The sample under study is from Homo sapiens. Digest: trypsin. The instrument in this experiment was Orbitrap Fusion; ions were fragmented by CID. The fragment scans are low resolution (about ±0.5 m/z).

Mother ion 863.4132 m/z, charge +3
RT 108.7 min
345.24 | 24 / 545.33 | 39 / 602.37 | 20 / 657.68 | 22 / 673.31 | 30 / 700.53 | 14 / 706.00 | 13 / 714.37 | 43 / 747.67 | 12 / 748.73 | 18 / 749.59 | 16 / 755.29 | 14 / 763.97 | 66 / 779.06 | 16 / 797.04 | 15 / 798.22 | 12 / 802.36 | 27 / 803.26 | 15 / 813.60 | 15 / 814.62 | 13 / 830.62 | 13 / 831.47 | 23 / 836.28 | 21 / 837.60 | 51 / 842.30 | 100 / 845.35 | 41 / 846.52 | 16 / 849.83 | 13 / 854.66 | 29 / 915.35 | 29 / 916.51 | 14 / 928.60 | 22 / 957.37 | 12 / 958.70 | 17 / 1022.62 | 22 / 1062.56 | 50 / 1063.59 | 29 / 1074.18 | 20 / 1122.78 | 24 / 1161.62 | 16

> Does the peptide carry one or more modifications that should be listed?
Yes - a TMT 6/10/11-plex tag on the N-terminus and oxidation on M4.

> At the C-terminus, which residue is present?
That is arginine (R).

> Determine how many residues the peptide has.
Residue count: 21.

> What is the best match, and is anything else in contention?
[TMT6plex]-DPGM[Oxidation]SQSHNDLVFLEQPEGSR, probability 99%

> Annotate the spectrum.
345.24 → b1
545.33 → y5
657.68 → b10++
673.31 → y6
714.37 → b11++
748.73 → y20+++
763.97 → b12++
802.36 → y7
803.26 → y7 isotope
837.60 → b13++
915.35 → y8
916.51 → y8 isotope
928.60 → y16++
958.70 → b15++
1022.62 → b16++
1062.56 → y9
1063.59 → y9 isotope
1074.18 → y19++
1122.78 → y20++
1161.62 → y10

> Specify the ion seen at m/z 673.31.
Peak at m/z 673.31, assigned y6: the last 6 residues (QPEGSR), charge 1+.